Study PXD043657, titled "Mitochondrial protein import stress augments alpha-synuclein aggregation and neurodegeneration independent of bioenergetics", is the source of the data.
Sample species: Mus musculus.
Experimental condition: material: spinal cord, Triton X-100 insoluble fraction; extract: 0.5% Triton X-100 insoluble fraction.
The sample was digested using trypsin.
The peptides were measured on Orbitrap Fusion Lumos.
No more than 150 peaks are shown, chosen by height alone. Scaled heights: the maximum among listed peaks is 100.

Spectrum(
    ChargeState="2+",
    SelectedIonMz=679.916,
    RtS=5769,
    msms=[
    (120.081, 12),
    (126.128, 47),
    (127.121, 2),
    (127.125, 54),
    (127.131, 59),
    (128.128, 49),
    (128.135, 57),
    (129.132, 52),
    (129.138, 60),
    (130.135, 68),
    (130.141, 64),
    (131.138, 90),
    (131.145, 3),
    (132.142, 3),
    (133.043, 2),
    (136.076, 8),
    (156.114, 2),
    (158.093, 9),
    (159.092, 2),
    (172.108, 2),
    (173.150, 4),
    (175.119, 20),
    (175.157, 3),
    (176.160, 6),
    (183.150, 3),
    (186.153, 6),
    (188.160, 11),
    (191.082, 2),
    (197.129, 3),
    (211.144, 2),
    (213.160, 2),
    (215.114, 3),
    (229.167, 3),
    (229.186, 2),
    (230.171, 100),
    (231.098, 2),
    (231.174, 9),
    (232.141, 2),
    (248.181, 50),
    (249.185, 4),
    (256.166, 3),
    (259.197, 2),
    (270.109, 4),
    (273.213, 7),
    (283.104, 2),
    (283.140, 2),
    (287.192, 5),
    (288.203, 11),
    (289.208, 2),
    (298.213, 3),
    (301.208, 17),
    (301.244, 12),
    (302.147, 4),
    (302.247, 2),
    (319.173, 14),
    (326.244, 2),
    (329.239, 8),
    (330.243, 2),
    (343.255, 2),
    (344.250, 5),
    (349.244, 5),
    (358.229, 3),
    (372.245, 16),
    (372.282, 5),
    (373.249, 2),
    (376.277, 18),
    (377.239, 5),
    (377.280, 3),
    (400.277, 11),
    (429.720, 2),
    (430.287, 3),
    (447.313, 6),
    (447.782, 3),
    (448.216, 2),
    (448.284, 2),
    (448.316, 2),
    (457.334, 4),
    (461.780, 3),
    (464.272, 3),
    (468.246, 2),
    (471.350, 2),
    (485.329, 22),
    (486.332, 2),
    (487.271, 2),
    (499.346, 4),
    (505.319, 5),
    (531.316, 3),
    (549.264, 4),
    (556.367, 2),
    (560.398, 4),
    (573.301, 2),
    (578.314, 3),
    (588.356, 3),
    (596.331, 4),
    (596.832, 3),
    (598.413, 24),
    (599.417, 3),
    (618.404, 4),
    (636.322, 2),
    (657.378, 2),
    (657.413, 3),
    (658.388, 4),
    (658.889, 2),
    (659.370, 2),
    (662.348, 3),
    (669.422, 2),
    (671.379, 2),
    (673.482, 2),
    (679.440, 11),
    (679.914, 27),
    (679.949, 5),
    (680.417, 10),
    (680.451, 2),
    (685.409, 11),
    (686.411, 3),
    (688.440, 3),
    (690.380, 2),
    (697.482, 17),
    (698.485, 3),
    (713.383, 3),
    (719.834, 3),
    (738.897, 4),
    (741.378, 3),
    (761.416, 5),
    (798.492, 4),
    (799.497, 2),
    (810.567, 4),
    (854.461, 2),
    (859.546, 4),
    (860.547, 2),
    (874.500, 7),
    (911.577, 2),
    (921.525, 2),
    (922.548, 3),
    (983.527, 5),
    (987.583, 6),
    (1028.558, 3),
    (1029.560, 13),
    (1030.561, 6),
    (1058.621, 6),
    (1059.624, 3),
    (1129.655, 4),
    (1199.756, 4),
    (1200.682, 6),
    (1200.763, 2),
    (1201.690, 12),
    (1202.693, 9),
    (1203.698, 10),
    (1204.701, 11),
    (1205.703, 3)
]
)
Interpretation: [+229.1629]-AALIVLTESGR
Confidence in the match: confident, 99%
Chemical formula: C57[13C]4H108N15[15N]O18; Calculated monoisotopic mass: 1357.8132 Da; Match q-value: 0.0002; Protein: Isoform M1 of Pyruvate kinase PKM (Pkm, P52480-2); Residues: 426-436; Protein's organism: Mus musculus; Specificity: one end was not made by the enzyme
Matched peaks:
- 126.128: tag reporter
- 127.121: tag reporter
- 127.125: tag reporter
- 127.131: tag reporter
- 128.128: tag reporter
- 128.135: tag reporter
- 129.132: tag reporter
- 129.138: tag reporter
- 130.135: tag reporter
- 130.141: tag reporter
- 131.138: tag reporter
- 131.145: tag reporter
- 132.142: tag reporter 13C
- 158.093: y1-NH3
- 175.119: y1
- 215.114: y2-NH3
- 230.171: cleaved tag
- 231.174: cleaved tag 13C
- 232.141: y2
- 273.213: a1
- 298.213: int. ALI
- 301.208: b1
- 302.147: y3-NH3
- 319.173: y3
- 326.244: int. LIV
- 344.250: a2
- 372.245: b2
- 373.249: b2 13C
- 448.216: y4
- 457.334: a3
- 485.329: b3
- 486.332: b3 13C
- 549.264: y5
- 598.413: b4
- 599.417: b4 13C
- 662.348: y6
- 679.914: parent 2+
- 680.417: parent 2+ 13C
- 697.482: b5
- 698.485: b5 13C
- 761.416: y7
- 810.567: b6
- 874.500: y8
- 987.583: y9
- 1058.621: y10
- 1059.624: y10 13C